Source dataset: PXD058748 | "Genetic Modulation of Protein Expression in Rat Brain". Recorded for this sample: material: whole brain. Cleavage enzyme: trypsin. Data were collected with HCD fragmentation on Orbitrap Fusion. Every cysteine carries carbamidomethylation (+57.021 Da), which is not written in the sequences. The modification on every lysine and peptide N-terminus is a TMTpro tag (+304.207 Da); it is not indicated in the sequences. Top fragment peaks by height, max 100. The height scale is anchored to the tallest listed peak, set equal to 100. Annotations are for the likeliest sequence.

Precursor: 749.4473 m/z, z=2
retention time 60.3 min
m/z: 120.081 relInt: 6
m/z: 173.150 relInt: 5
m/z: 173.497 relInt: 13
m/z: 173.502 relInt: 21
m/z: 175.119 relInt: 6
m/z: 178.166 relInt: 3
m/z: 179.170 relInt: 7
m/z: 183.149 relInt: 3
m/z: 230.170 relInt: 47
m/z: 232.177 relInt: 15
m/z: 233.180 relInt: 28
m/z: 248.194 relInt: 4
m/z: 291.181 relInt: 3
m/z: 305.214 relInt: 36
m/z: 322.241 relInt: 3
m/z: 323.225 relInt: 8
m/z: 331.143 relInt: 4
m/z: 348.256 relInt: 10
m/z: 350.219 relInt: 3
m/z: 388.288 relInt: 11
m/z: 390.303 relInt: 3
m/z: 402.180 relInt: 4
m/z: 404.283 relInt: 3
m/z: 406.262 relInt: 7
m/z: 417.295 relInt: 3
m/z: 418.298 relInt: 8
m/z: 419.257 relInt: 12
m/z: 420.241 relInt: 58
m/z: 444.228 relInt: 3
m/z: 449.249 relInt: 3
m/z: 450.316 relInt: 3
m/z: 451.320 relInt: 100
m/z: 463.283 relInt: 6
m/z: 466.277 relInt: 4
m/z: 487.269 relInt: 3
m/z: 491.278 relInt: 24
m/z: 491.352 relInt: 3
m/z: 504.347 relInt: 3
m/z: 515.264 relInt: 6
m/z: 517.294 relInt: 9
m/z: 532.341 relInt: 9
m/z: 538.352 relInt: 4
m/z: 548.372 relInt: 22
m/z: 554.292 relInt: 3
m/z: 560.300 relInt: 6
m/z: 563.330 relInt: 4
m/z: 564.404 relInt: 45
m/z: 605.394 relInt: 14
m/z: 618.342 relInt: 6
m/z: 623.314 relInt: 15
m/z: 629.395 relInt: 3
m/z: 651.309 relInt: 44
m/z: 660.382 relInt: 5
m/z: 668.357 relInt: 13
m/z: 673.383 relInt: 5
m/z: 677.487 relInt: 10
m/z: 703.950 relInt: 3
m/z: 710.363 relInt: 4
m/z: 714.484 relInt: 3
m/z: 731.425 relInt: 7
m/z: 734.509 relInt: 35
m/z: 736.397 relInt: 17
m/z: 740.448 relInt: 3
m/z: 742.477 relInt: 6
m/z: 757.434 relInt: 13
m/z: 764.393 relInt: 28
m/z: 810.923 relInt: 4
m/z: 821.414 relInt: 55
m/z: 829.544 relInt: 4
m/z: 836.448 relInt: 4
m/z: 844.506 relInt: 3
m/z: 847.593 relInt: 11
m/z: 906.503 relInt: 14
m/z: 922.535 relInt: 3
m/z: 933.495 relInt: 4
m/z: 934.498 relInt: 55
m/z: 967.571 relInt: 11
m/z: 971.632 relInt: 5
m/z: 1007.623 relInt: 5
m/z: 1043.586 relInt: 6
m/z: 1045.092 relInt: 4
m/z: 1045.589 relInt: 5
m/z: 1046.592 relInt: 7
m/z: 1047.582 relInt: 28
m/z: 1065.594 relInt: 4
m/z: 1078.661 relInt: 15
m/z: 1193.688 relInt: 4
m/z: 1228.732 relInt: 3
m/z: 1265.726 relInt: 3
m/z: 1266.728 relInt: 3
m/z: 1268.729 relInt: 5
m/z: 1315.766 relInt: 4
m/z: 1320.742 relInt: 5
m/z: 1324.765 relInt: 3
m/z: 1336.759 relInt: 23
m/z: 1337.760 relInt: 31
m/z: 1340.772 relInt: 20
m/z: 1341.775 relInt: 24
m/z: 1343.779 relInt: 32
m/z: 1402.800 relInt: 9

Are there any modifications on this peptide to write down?
The answer is no.

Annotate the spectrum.
* 305.214 = cleaved tag
* 331.143 = internal CLG
* 402.180 = internal ACLG
* 420.241 = b1
* 444.228 = internal CLGI
* 451.320 = y1
* 463.283 = a2
* 491.278 = b2
* 564.404 = y2
* 623.314 = a3
* 651.309 = b3
* 677.487 = y3
* 734.509 = y4
* 736.397 = a4
* 740.448 = parent-18(2+)
* 764.393 = b4
* 821.414 = b5
* 847.593 = y5
* 906.503 = a6
* 934.498 = b6
* 1007.623 = y6
* 1047.582 = b7
* 1078.661 = y7

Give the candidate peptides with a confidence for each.
- DACLGIIK [near certain]
Likely interfering peptide: NLPLPPPPPPR (2+, m/z 749.96): y1 175.119, y4 466.277, b2 532.341, y5 563.330, b3 629.395, y6 660.382, b4 742.477, y7 757.434, y9 967.571